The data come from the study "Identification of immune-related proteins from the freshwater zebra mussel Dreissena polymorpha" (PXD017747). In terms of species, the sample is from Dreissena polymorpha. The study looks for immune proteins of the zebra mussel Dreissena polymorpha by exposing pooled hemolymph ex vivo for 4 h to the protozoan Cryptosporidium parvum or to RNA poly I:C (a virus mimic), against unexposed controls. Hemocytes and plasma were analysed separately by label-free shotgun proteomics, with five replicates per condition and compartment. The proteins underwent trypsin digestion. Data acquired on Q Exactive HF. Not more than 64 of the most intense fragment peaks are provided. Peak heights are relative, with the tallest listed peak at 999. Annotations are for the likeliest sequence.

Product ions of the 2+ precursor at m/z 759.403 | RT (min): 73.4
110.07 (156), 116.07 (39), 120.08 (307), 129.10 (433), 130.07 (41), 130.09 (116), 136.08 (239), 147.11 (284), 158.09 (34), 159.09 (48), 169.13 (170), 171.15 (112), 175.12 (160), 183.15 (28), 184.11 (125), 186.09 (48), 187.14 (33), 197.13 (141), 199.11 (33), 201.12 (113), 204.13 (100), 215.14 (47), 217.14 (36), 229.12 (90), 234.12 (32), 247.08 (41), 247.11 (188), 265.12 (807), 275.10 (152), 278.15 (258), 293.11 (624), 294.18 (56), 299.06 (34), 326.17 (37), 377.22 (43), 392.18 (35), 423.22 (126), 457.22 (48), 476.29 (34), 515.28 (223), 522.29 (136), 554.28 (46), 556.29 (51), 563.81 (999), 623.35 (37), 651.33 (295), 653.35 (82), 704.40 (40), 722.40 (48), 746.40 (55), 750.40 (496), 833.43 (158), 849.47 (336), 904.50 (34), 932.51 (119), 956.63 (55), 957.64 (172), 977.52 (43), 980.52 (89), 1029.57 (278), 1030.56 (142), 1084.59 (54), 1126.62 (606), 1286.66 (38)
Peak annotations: 129.10 y(1)-H2O | 130.09 y(1)-NH3 | 136.08 Y immonium | 147.11 y(1) | 169.13 internal-VP-CO | 197.13 internal-VP | 201.12 internal-VE-CO | 229.12 internal-VE | 265.12 a(2) | 275.10 b(2)-H2O | 278.15 y(2) | 293.11 b(2) | 294.18 internal-VPP | 326.17 internal-PVE | 377.22 y(3) | 392.18 b(3) | 423.22 internal-PPVE | 476.29 y(4) | 515.28 y(9)^2 | 522.29 internal-PPVEV | 554.28 internal-PVEVE | 563.81 y(10)^2 | 651.33 internal-PPVEVE | 653.35 internal-PVEVEV | 704.40 y(6) | 833.43 y(7) | 932.51 y(8) | 1029.57 y(9) | 1126.62 y(10)
Candidates, best first:
1. EYVPPVEVEVVMK, 99%
Mods: none | Explained intensity: 67% | Bonds covered: 10 of 12 | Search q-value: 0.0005 | Measured neutral mass: 1516.791 Da